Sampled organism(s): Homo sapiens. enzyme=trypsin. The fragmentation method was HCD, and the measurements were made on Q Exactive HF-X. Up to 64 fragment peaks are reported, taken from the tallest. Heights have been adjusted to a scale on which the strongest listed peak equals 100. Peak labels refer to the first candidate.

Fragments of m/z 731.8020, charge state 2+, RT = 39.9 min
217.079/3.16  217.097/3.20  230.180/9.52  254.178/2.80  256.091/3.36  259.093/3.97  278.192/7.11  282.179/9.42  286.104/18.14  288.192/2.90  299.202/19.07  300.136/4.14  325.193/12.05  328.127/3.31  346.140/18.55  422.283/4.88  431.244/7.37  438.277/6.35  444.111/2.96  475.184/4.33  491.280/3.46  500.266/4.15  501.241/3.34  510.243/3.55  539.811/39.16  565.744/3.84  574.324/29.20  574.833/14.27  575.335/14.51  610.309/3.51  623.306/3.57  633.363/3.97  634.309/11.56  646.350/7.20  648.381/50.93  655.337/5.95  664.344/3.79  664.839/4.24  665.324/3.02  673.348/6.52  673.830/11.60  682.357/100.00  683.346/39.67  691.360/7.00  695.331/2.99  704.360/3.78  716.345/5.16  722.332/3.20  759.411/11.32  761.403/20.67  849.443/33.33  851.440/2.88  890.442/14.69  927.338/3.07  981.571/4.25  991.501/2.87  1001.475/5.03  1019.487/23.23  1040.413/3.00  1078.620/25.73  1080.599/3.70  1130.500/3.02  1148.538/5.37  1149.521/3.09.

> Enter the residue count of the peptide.
12 amino acid residues.

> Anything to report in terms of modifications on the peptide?
Yes, list phosphorylation on S1 and a heavy SILAC label on R12.

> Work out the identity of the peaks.
325.193 y3; 438.277 y4; 575.335 y5; 761.403 y7; 890.442 y8; 1019.487 y9; 510.243 y9^2; 1148.538 y10; 444.111 b3; 1001.475 y9-H2O; 501.241 y9-H2O^2; 217.097 b2-H3PO4; 346.140 b3-H3PO4; 475.184 b4-H3PO4; 927.338 b8-H3PO4

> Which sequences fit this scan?
S[Phospho]FEEEGEHLGSR[Label:13C(6)]
Conf.: almost certain

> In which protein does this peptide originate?
Oxysterol-binding protein-related protein 1 (OSBPL1A, Q9BXW6), residues 499 to 510.

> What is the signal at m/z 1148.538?
At m/z 1148.538 the ion is y10, which denotes the last 10 residues (EEEGEHLGSR), charge 1+.